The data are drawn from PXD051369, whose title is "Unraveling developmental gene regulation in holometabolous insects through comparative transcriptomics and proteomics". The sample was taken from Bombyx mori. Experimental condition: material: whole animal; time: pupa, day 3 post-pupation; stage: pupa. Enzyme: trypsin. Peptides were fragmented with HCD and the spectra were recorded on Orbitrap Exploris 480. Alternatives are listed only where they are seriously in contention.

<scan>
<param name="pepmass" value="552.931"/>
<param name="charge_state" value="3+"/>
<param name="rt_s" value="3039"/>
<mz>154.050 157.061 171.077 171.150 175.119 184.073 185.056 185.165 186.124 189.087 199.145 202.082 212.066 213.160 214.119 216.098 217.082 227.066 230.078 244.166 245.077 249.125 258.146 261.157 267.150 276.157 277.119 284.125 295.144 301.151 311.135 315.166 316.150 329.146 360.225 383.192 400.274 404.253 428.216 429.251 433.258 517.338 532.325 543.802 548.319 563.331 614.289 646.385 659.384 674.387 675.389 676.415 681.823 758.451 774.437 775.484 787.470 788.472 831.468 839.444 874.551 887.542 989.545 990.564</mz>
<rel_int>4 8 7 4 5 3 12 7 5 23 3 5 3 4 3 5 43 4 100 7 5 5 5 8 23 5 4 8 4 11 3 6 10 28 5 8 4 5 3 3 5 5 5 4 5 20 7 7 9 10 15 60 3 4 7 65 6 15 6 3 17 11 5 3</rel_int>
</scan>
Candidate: FFEDENTQELKEK [good, 90%]
Calculated mass: 1655.7679 Da; Bonds covered: 7 of 12; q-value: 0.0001; From protein: Proteasome 26S non-ATPase subunit 12 (692900, Q2F5W8)
Fragment ions: 258.146 y(2)-H2O, 267.150 a(2), 276.157 y(2), 295.144 b(2), 404.253 y(3), 429.251 y(7)-H2O^2, 517.338 y(4), 646.385 y(5), 681.823 y(11)^2, 774.437 y(6), 989.545 y(8)
Another precursor seems to contribute: SEVITNVVNK, charge 2, m/z 551.81; its peaks: 217.082 b(2), 261.157 y(2), 316.150 b(3), 360.225 y(3), 674.387 y(6), 787.470 y(7)